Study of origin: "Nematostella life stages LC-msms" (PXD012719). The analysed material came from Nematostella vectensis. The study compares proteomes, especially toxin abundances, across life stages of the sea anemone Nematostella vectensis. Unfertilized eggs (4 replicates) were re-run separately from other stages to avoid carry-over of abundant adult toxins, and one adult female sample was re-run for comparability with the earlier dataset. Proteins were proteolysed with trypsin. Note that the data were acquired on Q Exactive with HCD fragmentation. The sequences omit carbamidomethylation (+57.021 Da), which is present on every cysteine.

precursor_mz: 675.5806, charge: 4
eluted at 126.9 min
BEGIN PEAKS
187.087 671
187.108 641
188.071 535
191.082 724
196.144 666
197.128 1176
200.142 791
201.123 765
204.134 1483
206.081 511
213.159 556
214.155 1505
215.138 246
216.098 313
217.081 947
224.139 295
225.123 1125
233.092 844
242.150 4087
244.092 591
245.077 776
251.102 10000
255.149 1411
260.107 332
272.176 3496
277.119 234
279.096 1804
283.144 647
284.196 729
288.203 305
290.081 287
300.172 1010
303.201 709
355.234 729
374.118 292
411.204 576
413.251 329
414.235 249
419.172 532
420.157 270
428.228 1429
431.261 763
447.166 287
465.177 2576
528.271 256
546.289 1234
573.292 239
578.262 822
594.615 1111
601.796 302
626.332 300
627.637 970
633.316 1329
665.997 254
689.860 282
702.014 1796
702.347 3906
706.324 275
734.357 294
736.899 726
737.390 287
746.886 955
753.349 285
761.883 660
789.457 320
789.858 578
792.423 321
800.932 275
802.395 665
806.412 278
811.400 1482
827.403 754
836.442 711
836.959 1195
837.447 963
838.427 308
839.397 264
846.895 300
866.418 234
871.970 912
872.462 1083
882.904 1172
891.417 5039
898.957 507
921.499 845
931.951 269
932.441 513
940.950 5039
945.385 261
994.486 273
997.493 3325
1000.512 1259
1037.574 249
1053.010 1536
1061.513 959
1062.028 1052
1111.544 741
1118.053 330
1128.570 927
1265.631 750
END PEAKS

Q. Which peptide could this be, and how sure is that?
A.
1) DYWLQIVCENLHQYYKDQVGK, 0.99

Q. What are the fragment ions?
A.
204.134 y2
303.201 y3
431.261 y4
546.289 y5
837.447 y7
1000.512 y8
1128.570 y9
1265.631 y10
633.316 y10^2+
689.860 y11^2+
746.886 y12^2+
811.400 y13^2+
891.417 y14^2+
594.615 y14^3+
940.950 y15^2+
627.637 y15^3+
997.493 y16^2+
1061.513 y17^2+
1118.053 y18^2+
279.096 b2
465.177 b3
578.262 b4
706.324 b5
187.108 y2-NH3
413.251 y4-H2O
414.235 y4-NH3
528.271 y5-H2O
1111.544 y9-NH3
802.395 y13-H2O^2+
882.904 y14-NH3^2+
931.951 y15-H2O^2+
932.441 y15-NH3^2+
1053.010 y17-NH3^2+
447.166 b3-H2O
251.102 a2
213.159 internal-IV
214.155 internal-LQ-CO
216.098 internal-EN-CO
242.150 internal-LQ
244.092 internal-EN
260.107 internal-VC
272.176 internal-WL-CO
290.081 internal-CE
300.172 internal-WL
355.234 internal-LQI
428.228 internal-WLQ

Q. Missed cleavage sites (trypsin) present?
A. The number of missed sites is 1: after K16.